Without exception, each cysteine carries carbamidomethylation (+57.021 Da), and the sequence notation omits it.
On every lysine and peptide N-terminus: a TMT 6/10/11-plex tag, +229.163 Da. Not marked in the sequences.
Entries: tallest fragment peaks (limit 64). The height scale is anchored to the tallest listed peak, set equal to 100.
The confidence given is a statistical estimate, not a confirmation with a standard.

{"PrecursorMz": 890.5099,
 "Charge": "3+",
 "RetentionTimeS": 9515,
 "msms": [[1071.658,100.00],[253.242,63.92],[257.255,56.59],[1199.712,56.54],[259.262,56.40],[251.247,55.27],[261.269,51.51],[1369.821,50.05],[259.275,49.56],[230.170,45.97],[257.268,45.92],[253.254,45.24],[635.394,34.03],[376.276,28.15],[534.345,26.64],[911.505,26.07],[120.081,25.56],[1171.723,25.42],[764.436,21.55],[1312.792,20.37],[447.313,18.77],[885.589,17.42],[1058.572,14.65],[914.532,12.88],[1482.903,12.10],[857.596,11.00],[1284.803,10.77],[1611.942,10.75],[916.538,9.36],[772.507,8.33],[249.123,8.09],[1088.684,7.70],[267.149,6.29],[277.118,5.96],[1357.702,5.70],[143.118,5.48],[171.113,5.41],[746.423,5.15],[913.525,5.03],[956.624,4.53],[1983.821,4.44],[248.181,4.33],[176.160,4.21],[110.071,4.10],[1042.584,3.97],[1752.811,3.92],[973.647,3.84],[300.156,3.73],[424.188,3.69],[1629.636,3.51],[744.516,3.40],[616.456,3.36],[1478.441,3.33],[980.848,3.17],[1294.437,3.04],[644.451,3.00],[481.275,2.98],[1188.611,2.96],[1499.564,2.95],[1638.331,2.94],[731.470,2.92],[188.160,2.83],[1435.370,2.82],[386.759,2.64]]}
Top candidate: GKQLADQLGLEFFETSAK
Probability correct: 99%
PTMs: only the fixed ones
Calculated monoisotopic mass: 2668.5045 Da
Error: +1.3 ppm
Matched intensity: 54%
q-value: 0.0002
Order taken from the database: G1-K2
Peaks accounted for:
376.28	y1
447.31	y2
534.35	y3
635.39	y4
764.44	y5
911.51	y6
1058.57	y7
644.45	b2
772.51	b3
386.76	b3++
885.59	b4
956.62	b5
1071.66	b6
1199.71	b7
1312.79	b8
1369.82	b9
1482.90	b10
1611.94	b11
746.42	y5-H2O
616.46	a2
744.52	a3
857.60	a4
1171.72	a7
1284.80	a8
143.12	LG-CO internal
171.11	LG internal
249.12	EF-CO internal
277.12	EF internal
300.16	LAD internal
424.19	EFF internal
120.08	Imm-F
230.17	tag ion

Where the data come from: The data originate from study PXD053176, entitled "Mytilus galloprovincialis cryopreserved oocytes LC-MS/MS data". This one is from Mytilus galloprovincialis. Experimental condition: material: oocytes; multiplexed conditions: seawater control, DMSO 1.5 M, ethylene glycol 1.5 M, each cryoprotectant with flash freezing or monitored slow freezing; fraction: 6. Peptides were produced with trypsin as the protease. Instrument for these spectra: LTQ Orbitrap Elite.